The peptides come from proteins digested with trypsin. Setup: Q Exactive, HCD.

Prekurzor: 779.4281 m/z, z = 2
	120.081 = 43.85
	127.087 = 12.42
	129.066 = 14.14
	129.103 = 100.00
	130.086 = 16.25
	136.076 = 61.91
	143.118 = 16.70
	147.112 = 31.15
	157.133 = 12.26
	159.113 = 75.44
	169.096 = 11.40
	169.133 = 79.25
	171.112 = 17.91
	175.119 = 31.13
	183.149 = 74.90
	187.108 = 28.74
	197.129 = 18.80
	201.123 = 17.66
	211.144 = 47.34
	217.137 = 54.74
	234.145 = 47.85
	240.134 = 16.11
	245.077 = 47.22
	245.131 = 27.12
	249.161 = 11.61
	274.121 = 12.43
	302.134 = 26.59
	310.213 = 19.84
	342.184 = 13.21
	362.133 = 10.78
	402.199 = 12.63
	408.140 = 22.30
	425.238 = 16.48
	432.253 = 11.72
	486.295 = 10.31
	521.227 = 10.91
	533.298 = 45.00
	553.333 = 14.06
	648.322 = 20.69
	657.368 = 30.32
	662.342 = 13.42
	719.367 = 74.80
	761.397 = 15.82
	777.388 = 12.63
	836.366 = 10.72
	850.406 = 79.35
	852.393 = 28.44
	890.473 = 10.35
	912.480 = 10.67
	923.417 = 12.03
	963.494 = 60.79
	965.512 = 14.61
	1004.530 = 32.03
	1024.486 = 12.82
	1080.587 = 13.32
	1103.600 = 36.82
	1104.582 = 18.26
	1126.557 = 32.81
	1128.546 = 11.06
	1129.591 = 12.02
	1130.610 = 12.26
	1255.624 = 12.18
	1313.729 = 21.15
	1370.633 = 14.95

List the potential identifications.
{"IMPIVDKIDALDSK": "99%"}

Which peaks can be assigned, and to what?
129.103: y1-H2O
130.086: y1-NH3
147.112: y1
217.137: a2
234.145: y2
245.131: b2
310.213: internal-PIV
342.184: b3
425.238: internal-PIVD
533.298: y5
553.333: internal-PIVDK
648.322: y6
657.368: y12++
761.397: y7
1004.530: y9
1103.600: y10
1313.729: y12
Probable second peptide in the scan: SVDEYLMGETSLRG [z=2] - b2 187.108, b3 302.134, y4 432.253, y6 662.342, y7 719.367, y8 850.406, y9 963.494, y10 1126.557